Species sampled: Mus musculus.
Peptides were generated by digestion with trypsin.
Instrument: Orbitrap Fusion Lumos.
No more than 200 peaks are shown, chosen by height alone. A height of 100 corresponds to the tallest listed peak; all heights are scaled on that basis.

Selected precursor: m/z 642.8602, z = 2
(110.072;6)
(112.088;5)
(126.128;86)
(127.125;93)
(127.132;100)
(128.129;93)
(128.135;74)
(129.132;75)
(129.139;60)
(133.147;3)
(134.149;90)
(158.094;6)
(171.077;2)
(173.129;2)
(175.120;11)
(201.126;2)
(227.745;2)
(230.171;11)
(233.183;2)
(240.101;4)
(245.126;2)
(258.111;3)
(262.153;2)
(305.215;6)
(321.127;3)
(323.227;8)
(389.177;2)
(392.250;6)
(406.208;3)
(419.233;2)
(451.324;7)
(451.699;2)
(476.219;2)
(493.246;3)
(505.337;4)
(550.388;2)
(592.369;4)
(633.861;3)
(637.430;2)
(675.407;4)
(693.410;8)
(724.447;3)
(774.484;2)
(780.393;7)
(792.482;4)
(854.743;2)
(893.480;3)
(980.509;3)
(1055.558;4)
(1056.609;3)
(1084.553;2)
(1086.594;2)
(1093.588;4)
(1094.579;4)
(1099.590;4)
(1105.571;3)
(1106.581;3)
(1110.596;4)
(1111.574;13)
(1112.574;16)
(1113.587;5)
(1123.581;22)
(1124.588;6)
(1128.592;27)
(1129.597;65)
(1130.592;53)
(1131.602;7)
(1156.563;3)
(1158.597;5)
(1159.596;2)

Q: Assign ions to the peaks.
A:
mz,ion
175.12,y1 +R
262.15,y2 +S
406.21,y4 +SG
493.25,y5 +S
780.39,y8 +STV
893.48,y9 +I
392.25,b1 +(+304.21)-S
505.34,b2 +I
592.37,b3 +S
693.41,b4 +T
792.48,b5 +V
1110.60,b9
158.09,y1-NH3
245.13,y2-NH3
389.18,y4-NH3
476.22,y5-NH3
675.41,b4-H2O
774.48,b5-H2O
633.86,parent-H2O++
112.09,Imm-R-NH3
305.22,intact tag
126.13,reporter
127.13,reporter
127.13,reporter
128.13,reporter
128.14,reporter
129.13,reporter
129.14,reporter
133.15,reporter
134.15,reporter

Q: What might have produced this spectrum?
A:
1. (+304.21)-SISTVSSGSR: 99%

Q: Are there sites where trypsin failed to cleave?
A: No missed sites.

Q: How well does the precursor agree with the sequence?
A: The computed m/z is 642.8576; the error is therefore +4.1 ppm.